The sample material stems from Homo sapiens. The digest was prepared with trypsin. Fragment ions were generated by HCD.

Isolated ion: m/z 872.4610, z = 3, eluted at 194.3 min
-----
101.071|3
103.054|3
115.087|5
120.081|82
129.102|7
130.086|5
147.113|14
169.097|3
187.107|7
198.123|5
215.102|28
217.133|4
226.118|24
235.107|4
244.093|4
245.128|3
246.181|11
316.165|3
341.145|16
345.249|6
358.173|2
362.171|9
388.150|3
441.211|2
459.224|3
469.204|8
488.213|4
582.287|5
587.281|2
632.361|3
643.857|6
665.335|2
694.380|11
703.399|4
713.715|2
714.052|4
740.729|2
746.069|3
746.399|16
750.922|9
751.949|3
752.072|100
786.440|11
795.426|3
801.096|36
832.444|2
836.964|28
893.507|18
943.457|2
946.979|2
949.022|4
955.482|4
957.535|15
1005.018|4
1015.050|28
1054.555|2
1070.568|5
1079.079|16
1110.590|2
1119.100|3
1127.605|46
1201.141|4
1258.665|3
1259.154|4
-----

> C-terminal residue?
Lysine [K].

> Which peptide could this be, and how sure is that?
VDFPQDQLTALTGRIQEAGTEVVK (confidence 99%)

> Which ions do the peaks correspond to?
[(752.072, "y21^3"), (120.081, "immonium F"), (1127.605, "y21^2"), (801.096, "y22^3"), (215.102, "b2"), (1015.050, "y19^2"), (836.964, "y16^2"), (226.118, "internal PQ"), (893.507, "y17^2"), (341.145, "internal PQD"), (1079.079, "y20^2"), (957.535, "y18^2"), (147.113, "y1"), (786.440, "y15^2"), (694.380, "y13^2"), (246.181, "y2"), (750.922, "y14^2"), (362.171, "b3"), (469.204, "internal PQDQ"), (187.107, "a2"), (129.102, "y1-18"), (345.249, "y3"), (643.857, "y12^2"), (1070.568, "y20-17^2"), (130.086, "y1-17"), (582.287, "internal PQDQL"), (198.123, "internal PQ-28"), (488.213, "internal DFPQ"), (1201.141, "y22^2"), (949.022, "y18-17^2"), (703.399, "y7"), (244.093, "internal QD"), (217.133, "internal FP-28"), (1119.100, "y21-17^2"), (245.128, "internal FP"), (632.361, "y6"), (101.071, "immonium Q"), (459.224, "b4"), (943.457, "b8"), (832.444, "y8"), (587.281, "b5"), (441.211, "b4-18")]